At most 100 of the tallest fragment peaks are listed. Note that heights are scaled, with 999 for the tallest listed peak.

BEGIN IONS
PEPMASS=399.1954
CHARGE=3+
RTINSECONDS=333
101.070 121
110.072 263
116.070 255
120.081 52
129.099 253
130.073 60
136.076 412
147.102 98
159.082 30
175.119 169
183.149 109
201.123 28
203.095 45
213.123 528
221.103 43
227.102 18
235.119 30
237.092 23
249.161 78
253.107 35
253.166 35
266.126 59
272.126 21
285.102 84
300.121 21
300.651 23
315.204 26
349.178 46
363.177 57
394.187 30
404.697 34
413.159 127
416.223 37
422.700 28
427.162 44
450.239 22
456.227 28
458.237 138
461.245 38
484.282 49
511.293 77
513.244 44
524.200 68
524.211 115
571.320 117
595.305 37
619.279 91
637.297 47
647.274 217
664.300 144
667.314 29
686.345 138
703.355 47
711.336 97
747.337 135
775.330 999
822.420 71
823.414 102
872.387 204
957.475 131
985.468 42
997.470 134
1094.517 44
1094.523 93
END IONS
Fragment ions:
ion	m/z
y1 +R	175.119
y4 +APD	458.237
y5 +L	571.320
y6 +D	686.345
y9 +SSH	997.470
y10 +P	1094.523
H immonium	110.072
Proposed sequence: TPSSHDLAPDR 0.99
Error: +1.2 ppm; Intensity explained: 15%; Neutral mass: 1194.564 Da; Residues the ladder does not order: S3-H5, A8-D10

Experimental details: The enzyme used for digestion was trypsin.